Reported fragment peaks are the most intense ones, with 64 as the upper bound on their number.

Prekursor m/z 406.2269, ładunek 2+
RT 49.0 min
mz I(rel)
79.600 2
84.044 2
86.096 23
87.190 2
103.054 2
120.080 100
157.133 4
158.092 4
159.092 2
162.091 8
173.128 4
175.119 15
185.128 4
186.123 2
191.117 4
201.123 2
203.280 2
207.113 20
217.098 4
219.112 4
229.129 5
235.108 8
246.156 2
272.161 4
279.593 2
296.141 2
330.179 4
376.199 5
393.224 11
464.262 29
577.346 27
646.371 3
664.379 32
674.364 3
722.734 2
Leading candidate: FSLAFAR, probability 99%
Modifications: none; Theoretical neutral mass: 810.4388 Da; Intensity explained: 92%; Bond coverage: 6 of 6; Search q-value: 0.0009
Peak identities:
86.096: Imm-L/I
120.080: Imm-F
157.133: internal LA-CO
158.092: y1-NH3
173.128: internal SL-CO
175.119: y1
185.128: internal LA
191.117: internal AF-CO
201.123: internal SL
207.113: a2
217.098: b2-H2O
219.112: internal AF
229.129: y2-NH3
235.108: b2
246.156: y2
272.161: internal SLA
330.179: b3-H2O
376.199: y3-NH3
393.224: y3
464.262: y4
577.346: y5
646.371: y6-H2O
664.379: y6

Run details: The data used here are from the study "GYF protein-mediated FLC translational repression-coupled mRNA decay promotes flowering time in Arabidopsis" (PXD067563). The biological material was derived from Arabidopsis thaliana. Sample conditions: material: seedlings; time: 1 week old; genotype: gyf-1 complemented with pGYF1-GYF1-GFP; treatment: GFP-Trap pull-down; extract: GFP-Trap immunoprecipitate, on-bead digest. The digesting enzyme was trypsin. Fragmentation by HCD; spectra measured on Orbitrap Eclipse.